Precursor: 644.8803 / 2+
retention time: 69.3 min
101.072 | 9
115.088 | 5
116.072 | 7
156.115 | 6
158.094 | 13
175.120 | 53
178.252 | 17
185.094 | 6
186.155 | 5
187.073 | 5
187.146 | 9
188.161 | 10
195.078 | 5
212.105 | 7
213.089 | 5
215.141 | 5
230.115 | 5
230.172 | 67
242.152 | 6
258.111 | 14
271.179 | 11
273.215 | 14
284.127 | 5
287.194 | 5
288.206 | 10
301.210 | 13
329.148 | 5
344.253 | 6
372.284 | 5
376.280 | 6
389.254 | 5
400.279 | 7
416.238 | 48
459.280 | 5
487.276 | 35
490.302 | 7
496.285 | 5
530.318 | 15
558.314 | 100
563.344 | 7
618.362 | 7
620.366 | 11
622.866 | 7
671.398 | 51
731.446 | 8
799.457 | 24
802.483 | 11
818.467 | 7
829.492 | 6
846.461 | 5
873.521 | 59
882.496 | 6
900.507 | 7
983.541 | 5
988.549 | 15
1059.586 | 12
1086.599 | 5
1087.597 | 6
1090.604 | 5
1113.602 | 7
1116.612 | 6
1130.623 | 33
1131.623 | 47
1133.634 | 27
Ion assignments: 175.120 y1 +R | 288.206 y2 +L | 389.254 y3 +T | 490.302 y4 +T | 618.362 y5 +Q | 731.446 y6 +I | 802.483 y7 +A | 873.521 y8 +A | 988.549 y9 +D | 301.210 b1 +[TMT6plex]-A | 416.238 b2 +D | 487.276 b3 +A | 558.314 b4 +A | 671.398 b5 +I | 799.457 b6 +Q | 900.507 b7 +T | 158.094 y1-NH3 | 271.179 y2-NH3 | 882.496 b7-H2O | 983.541 b8-H2O | 273.215 a1 | 459.280 a3 | 530.318 a4 | 187.073 internal DA | 187.146 internal TL-CO | 212.105 internal QT-H2O | 215.141 internal TL | 230.115 internal QT | 242.152 internal IQ | 258.111 internal DAA | 101.072 Imm-Q | 230.172 whole tag
Interpretation: [TMT6plex]-ADAAIQTTLR
Reliability: near certain
Modified residues: a TMT 6/10/11-plex tag on the N-terminus
Explained intensity: 68%
Cleavages seen: 9 of 9
Protein: DUF401 family protein (Dhaf_2904, B8FYK4)
Organism: Desulfitobacterium hafniense
Order taken from the database: none

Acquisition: The sample was obtained from Desulfitobacterium hafniense DCB-2. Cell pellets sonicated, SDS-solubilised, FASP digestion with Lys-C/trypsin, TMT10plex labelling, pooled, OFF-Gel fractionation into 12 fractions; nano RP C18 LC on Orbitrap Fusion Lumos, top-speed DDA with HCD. Conditions of this sample: strain: DCB-2; material: cells; extract: OFF-Gel peptide fraction; fraction: 07. Proteins were proteolysed with trypsin. Instrument: Orbitrap Fusion Lumos; fragmentation: HCD.